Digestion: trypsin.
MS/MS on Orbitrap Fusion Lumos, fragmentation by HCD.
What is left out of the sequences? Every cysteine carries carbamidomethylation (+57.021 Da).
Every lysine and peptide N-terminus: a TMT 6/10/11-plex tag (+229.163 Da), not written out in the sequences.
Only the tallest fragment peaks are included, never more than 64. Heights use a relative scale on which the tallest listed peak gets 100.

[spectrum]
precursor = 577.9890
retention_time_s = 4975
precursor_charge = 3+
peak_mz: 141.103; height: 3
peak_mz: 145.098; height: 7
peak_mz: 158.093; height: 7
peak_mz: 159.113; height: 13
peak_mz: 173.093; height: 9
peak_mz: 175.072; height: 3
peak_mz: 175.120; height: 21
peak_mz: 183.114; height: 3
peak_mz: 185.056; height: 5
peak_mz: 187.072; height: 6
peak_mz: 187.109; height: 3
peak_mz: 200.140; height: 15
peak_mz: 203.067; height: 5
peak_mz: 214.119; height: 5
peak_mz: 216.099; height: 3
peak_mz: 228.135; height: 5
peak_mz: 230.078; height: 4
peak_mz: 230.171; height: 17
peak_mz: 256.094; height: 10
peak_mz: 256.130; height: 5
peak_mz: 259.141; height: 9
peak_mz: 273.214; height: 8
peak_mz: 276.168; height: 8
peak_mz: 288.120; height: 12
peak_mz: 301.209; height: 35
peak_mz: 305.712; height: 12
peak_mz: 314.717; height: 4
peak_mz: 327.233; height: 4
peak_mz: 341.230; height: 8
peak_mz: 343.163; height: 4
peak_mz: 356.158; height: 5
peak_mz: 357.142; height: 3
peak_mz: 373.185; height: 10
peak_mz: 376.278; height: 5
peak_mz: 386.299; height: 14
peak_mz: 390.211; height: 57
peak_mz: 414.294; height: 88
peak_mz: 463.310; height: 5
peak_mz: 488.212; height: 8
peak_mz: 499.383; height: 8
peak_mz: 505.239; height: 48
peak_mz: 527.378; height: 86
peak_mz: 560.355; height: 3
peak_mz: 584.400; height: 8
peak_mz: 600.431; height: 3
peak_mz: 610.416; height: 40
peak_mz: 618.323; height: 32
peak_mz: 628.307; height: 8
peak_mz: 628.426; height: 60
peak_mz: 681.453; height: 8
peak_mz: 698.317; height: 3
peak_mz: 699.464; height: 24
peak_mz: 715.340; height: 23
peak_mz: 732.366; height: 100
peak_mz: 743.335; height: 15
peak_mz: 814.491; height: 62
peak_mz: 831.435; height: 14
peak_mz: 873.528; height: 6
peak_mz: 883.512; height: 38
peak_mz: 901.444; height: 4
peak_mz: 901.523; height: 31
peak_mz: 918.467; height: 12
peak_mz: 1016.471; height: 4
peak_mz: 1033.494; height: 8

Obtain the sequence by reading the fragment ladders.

Precursor neutral mass is 1730.945 Da (m/z 577.9890, charge state 3+).

Beginning at water plus a proton (19.018), read the y ions from the C-terminus:
y1 175.120: +156.102 = R
y2 276.168: +101.048 = T
y3 390.211: +114.043 = N
y4 505.239: +115.028 = D
y5 618.323: +113.084 = L/I
y6 732.366: +114.043 = N
y7 831.435: +99.069 = V
y8 918.467: +87.032 = S
y9 1033.494: +115.027 = D
Last y -> MH+ (whole peptide): 698.46 = a stretch that the mass alone does not identify

b ladder from the N-terminus, baseline proton = 1.007:
b1 301.209: +300.202 = A with the terminal +229.16
b2 414.294: +113.085 = L/I
b3 527.378: +113.084 = L/I
b4 628.426: +101.048 = T
b5 699.464: +71.038 = A
b6 814.491: +115.027 = D
b7 901.523: +87.032 = S

Peptide matched to the spectrum: AIITADSVNIDNTR, computed mass 1730.937 Da. The mass differences alone cannot distinguish L from I.

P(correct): 0.99
Identified fragments: int. TA-CO (145.098); y1-NH3 (158.093); int. SV-CO (159.113); int. TA (173.093); int. DS-CO (175.072); y1 (175.120); int. DS-H2O (185.056); int. AD (187.072); int. SV (187.109); int. NI-CO (200.140); int. DS (203.067); int. VN (214.119); int. NT (216.099); int. NI (228.135); int. DN (230.078); cleaved tag (230.171); y2-NH3 (259.141); a1 (273.214); y2 (276.168); int. TAD (288.120); b1 (301.209); int. NID (343.163); y3-NH3 (373.185); a2 (386.299); y3 (390.211); b2 (414.294); y4-NH3 (488.212); a3 (499.383); y4 (505.239); b3 (527.378); a4 (600.431); b4-H2O (610.416); y5 (618.323); b4 (628.426); b5-H2O (681.453); b5 (699.464); y6-NH3 (715.340); y6 (732.366); b6 (814.491); y7 (831.435); a7 (873.528); b7-H2O (883.512); y8-NH3 (901.444); b7 (901.523); y8 (918.467); y9-NH3 (1016.471); y9 (1033.494)